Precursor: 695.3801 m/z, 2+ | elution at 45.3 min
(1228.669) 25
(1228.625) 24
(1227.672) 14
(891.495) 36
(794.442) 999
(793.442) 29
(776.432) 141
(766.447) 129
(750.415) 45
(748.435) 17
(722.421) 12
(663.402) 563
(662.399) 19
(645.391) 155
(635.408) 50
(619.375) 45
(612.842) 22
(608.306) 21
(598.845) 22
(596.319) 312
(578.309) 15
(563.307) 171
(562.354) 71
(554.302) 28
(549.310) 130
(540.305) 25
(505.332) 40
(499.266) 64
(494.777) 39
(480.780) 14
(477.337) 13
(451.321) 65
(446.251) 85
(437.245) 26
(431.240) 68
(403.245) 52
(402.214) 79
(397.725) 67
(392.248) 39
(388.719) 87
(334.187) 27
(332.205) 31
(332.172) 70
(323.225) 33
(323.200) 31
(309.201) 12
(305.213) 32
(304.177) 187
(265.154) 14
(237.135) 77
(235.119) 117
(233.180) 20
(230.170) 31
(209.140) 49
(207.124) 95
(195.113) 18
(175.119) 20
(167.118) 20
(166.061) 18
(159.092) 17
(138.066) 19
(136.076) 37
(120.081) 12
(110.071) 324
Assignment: [TMTpro]-SLGTMPPHVF
Estimated probability: 99%
Molecular formula: C58[13C]7H101N13[15N]2O16S; Error: +0.7 ppm; Specificity: one end was not made by the enzyme; Residues whose order the peaks leave open: none
Ion assignments:
| m/z | ion |
|---|---|
| 265.15 | y2 +VF |
| 402.21 | y3 +H |
| 499.27 | y4 +P |
| 596.32 | y5 +P |
| 392.25 | b1 +[TMTpro]-S |
| 505.33 | b2 +L |
| 562.35 | b3 +G |
| 663.40 | b4 +T |
| 794.44 | b5 +M |
| 891.50 | b6 +P |
| 563.31 | b8++ +PH |
| 612.84 | b9++ +V |
| 645.39 | b4-H2O |
| 776.43 | b5-H2O |
| 554.30 | b8-H2O++ |
| 477.34 | a2 |
| 635.41 | a4 |
| 766.45 | a5 |
| 167.12 | PP-CO internal |
| 195.11 | PP internal |
| 207.12 | PH-CO internal |
| 209.14 | HV-CO internal |
| 235.12 | PH internal |
| 237.14 | HV internal |
| 332.17 | PPH internal |
| 334.19 | PHV internal |
| 431.24 | PPHV internal |
| 110.07 | imm H |
| 120.08 | imm F |
| 305.21 | cleaved tag |

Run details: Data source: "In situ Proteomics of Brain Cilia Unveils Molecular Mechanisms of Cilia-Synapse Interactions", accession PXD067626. Sample species: Mus musculus. Conditions of this sample: extract: streptavidin-enriched biotinylated proteins; fraction: fraction 6. Enzyme used for proteolysis: trypsin. Fragmentation: HCD.